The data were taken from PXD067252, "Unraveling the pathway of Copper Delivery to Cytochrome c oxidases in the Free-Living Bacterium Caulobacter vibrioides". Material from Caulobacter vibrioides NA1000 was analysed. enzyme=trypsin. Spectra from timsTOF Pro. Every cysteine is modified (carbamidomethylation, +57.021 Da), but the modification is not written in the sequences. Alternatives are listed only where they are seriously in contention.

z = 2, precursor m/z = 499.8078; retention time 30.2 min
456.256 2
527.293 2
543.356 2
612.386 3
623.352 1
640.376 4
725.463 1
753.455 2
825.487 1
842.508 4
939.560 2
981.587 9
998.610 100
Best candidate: RGLEALIAR
Confidence: fairly confident
Runners-up: -
Monoisotopic mass: 997.6033 Da; Precursor error: -2.2 ppm; Intensity explained: 91%; Cleavages seen: 5 of 8; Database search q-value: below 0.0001; Protein: DUF1285 domain-containing protein (CCNA_00411, A0A0H3C596); Location: 143-151; Species: Caulobacter vibrioides
Identified fragments: 998.610 is parent, 640.376 is b6, 842.508 is y8, 612.386 is a6, 543.356 is y5, 753.455 is b7, 527.293 is b5, 456.256 is b4, 825.487 is y8-NH3, 725.463 is a7, 623.352 is b6-NH3